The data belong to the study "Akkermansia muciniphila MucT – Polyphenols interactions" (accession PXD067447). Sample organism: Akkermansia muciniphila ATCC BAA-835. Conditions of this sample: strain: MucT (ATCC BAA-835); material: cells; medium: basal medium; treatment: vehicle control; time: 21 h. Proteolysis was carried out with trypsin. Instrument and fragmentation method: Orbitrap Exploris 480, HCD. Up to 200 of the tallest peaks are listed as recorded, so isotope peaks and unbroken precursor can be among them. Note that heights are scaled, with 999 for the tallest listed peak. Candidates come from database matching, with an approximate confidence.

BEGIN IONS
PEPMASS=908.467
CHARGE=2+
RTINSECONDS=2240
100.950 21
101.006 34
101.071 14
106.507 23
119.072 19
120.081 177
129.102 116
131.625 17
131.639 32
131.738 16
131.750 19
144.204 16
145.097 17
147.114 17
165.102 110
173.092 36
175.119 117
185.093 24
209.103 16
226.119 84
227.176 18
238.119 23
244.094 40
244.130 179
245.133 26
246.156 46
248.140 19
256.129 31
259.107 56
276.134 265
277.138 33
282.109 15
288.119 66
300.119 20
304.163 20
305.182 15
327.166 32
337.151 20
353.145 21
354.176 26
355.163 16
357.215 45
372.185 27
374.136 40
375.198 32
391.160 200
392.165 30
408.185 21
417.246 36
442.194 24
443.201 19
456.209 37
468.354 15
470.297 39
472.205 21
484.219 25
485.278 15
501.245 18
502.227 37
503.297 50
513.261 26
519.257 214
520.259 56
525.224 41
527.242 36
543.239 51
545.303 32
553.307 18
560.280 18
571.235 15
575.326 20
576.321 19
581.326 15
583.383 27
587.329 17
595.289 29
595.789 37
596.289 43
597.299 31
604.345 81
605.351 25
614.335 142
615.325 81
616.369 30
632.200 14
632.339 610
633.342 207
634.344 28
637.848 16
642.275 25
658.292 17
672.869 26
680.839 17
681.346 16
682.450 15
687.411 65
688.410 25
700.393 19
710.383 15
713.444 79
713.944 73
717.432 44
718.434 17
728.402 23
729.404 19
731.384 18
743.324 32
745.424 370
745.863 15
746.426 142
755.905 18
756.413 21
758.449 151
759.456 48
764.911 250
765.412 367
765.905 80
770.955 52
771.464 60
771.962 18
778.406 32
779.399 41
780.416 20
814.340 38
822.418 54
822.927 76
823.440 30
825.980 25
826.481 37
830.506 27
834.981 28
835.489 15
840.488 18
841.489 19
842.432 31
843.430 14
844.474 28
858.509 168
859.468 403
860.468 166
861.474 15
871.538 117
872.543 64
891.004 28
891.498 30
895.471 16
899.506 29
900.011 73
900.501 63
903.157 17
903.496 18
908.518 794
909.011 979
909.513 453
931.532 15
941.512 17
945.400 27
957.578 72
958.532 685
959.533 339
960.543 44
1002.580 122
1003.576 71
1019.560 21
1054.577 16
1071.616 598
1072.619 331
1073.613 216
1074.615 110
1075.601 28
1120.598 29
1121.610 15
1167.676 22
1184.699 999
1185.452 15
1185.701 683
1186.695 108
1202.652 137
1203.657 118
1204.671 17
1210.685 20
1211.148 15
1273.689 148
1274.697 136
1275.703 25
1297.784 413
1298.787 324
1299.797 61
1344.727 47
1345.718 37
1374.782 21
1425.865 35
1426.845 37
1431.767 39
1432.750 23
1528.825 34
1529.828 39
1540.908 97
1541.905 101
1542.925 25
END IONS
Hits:
* TADPSAAEAMIAAIKEAR [near certain, 99%]
Mods: none; Bond coverage: 16 of 17; Species: Akkermansia muciniphila; Observed mass: 1814.919 Da
Peak identities: a2+ (145.097) | b2+ (173.092) | y1+ (175.119) | y2+ (246.156) | b3+ (288.119) | y3+ (375.198) | b5+ (472.205) | y4-H2O+ (485.278) | y4+ (503.297) | b6-H2O+ (525.224) | b6+ (543.239) | y5+ (616.369) | y13++ (672.869) | y6+ (687.411) | y6+ isotope (688.410) | b8+ (743.324) | y15-H2O++ (755.905) | y15-H2O++ isotope (756.413) | y7+ (758.449) | y7+ isotope (759.456) | y15++ (764.911) | y15++ isotope (765.412) | y16++ (822.418) | y16++ isotope (822.927) | y8+ (871.538) | y8+ isotope (872.543) | b10+ (945.400) | y9+ (1002.580) | y9+ isotope (1003.576) | y11+ (1202.652) | y11+ isotope (1203.657) | y12+ (1273.689) | y12+ isotope (1274.697) | y12+ 2nd isotope (1275.703) | y13+ (1344.727) | y14+ (1431.767) | y15+ (1528.825) | y15+ isotope (1529.828)
Looks chimeric with: FQDKILIVNLSQLER [z=2] - b2+ (276.134) | y2+ (304.163) | b3+ (391.160) | y3+ (417.246) | b4+ (519.257) | y4+ (545.303) | b5+ (632.339) | b6+ (745.424) | b7+ (858.509) | y7+ (859.468) | b8+ (957.578) | y8+ (958.532) | b9+ (1071.616) | b10+ (1184.699) | y11+ (1297.784) | y13+ (1540.908)